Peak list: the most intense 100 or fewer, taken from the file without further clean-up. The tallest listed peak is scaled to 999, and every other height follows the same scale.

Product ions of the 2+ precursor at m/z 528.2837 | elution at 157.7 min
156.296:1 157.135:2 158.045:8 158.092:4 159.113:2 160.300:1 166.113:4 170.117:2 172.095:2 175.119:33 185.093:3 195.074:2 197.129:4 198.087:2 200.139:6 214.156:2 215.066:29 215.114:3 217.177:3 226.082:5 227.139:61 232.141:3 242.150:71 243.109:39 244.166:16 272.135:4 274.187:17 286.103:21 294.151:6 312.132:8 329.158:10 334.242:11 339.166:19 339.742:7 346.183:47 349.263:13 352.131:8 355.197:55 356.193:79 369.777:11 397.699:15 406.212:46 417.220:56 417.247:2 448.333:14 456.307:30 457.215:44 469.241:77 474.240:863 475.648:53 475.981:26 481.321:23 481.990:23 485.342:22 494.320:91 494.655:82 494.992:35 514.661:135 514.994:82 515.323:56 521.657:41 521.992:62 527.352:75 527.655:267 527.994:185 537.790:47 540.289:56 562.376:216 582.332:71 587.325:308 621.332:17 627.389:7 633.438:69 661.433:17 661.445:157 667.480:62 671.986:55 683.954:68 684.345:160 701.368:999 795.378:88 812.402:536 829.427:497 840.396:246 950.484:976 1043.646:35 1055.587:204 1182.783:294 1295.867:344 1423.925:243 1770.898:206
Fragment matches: 158.092 [y1-NH3]; 175.119 [y1]; 214.156 [int(LQ-CO)]; 215.114 [int(QN-CO)]; 227.139 [b2]; 242.150 [int(LQ)]; 243.109 [int(QN)]; 272.135 [y2-NH3]; 329.158 [y3-NH3]; 346.183 [y3]; 355.197 [b3]; 356.193 [int(LQN)]; 417.220 [y4]; 457.215 [y5-NH3]; 469.241 [b4]; 474.240 [y5]; 587.325 [y6]; 621.332 [b6-H2O]; 684.345 [y7-NH3]; 701.368 [y7]; 812.402 [y8-NH3]; 829.427 [y8]
Top hit: [Acetyl]-ALQNIGAGNR (secure, 99%)
Mods: acetylation on the N-terminus | Formula: C43H74N16O15 | Precursor error: +0.8 ppm | Intensity explained: 44% | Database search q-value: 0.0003 | Observed mass: 1054.553 Da

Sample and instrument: Sample origin: Physcomitrium patens. Digestion protease: trypsin. Data were collected on LTQ Orbitrap Velos.